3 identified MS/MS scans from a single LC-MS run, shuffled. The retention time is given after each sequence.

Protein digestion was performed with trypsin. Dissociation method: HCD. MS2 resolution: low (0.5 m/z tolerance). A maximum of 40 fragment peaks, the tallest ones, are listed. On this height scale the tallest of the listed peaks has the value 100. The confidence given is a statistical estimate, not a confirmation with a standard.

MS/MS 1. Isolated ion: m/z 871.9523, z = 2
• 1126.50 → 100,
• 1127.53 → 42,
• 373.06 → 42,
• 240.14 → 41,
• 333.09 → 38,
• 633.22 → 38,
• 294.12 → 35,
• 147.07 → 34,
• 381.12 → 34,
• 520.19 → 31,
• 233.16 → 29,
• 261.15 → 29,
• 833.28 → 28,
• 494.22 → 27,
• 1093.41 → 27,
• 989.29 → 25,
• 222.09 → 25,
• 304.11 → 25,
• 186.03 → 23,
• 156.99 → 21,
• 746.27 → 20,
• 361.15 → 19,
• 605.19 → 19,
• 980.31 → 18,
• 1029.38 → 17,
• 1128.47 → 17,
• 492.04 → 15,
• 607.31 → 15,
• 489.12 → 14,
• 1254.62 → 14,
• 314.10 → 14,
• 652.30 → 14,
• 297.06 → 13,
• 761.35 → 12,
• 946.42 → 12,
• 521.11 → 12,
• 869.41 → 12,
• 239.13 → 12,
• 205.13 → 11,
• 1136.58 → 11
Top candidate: (+43.01)-LFGQKPC(+57.02)DFLLSFK 0.90
Assignments:
147.07  y1+
156.99  b1+
294.12  y2+
304.11  b2+
333.09  a3+
361.15  b3+
381.12  y3+
489.12  b4+
494.22  y4+
607.31  y5+
869.41  y7+
989.29  b8+
1029.38  y8+
1126.50  y9+
1127.53  y9+ isotope
1136.58  b9+
1254.62  y10+
Elution time: 89.2 minutes

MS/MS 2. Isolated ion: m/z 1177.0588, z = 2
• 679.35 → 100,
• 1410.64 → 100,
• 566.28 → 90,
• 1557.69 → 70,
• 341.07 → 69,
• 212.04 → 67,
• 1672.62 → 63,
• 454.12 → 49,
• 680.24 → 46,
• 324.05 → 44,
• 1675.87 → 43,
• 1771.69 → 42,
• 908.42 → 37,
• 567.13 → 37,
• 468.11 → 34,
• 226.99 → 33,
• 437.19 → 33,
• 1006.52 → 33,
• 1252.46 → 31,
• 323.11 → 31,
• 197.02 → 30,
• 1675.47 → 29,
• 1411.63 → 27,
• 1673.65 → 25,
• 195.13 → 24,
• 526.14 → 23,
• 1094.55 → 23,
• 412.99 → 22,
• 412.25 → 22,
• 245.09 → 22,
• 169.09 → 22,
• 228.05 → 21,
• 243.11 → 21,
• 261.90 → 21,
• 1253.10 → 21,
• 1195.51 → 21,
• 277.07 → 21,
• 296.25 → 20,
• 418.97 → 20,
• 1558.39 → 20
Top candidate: NPELQVDFGTGTGEGGDIPFRF 0.99
Assignments:
195.13  b2-NH3+
212.04  b2+
323.11  b3-H2O+
324.05  b3-NH3+
341.07  b3+
437.19  b4-NH3+
454.12  b4+
566.28  y4+
567.13  y4+ isotope
679.35  y5+
680.24  y5+ isotope
908.42  y8+
1094.55  y10+
1195.51  y11+
1252.46  y12+
1410.64  y14+
1411.63  y14+ isotope
1557.69  y15+
1672.62  y16+
1673.65  y16+ isotope
1771.69  y17+
Elution time: 81.7 minutes

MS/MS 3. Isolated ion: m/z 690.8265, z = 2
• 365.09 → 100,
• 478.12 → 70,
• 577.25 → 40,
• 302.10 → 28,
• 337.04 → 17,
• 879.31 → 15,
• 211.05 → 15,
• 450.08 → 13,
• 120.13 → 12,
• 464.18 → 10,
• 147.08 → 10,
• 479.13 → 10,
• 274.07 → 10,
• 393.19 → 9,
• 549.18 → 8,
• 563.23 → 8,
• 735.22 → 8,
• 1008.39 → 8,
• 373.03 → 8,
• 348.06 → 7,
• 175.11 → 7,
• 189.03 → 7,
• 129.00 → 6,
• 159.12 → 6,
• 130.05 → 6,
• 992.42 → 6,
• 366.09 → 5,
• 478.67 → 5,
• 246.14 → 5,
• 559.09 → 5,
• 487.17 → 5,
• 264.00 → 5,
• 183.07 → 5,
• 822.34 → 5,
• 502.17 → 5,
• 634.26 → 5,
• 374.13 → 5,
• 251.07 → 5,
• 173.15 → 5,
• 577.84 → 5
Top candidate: (+27.99)-C(+57.02)LAEGSGDVAFVK 0.90
Assignments:
120.13  immonium F
129.00  y1-H2O+
147.08  y1+
189.03  b1+
246.14  y2+
274.07  a2+
302.10  b2+
373.03  b3+
393.19  y3+
464.18  y4+
502.17  b4+
559.09  b5+
563.23  y5+
735.22  y7+
822.34  y8+
879.31  y9+
1008.39  y10+
Elution time: 55.6 minutes